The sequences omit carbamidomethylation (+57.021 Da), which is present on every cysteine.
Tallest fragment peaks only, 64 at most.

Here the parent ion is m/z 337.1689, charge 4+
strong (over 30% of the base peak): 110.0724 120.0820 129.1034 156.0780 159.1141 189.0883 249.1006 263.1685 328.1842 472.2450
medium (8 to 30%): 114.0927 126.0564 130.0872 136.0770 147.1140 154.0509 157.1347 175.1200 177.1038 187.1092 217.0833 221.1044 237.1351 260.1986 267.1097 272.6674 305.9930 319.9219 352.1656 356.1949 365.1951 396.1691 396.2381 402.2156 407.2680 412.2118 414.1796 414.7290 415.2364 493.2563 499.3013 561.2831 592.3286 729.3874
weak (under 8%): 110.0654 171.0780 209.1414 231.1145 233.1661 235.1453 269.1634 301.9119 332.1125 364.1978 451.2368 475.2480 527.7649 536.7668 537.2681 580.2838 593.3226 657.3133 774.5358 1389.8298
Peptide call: SVSEDVHVHSLH 0.99
Elemental formula: C57H88N18O20
Monoisotopic mass: 1344.6422 Da
Explained intensity: 36%
Cleavages seen: 10 of 11
From protein: Acyl-coenzyme A thioesterase 8 (ACOT8, O14734)
Taxon: Homo sapiens
Measured neutral mass: 1344.646 Da
Assigned peaks:
  110.0724 imm H
  156.0780 y1
  159.1141 a2
  187.1092 b2
  269.1634 y2
  332.1125 int. SED
  352.1656 int. DVH
  356.1949 y3
  365.1951 y6²⁺
  414.7290 y7²⁺
  451.2368 int. DVHV
  472.2450 y8²⁺
  475.2480 y4-H2O
  493.2563 y4
  527.7649 y9-H2O²⁺
  536.7668 y9²⁺
  537.2681 y9²⁺ isotope
  580.2838 y10²⁺
  592.3286 y5
  729.3874 y6

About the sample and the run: Biological source: Homo sapiens. Method used for fragmentation: HCD.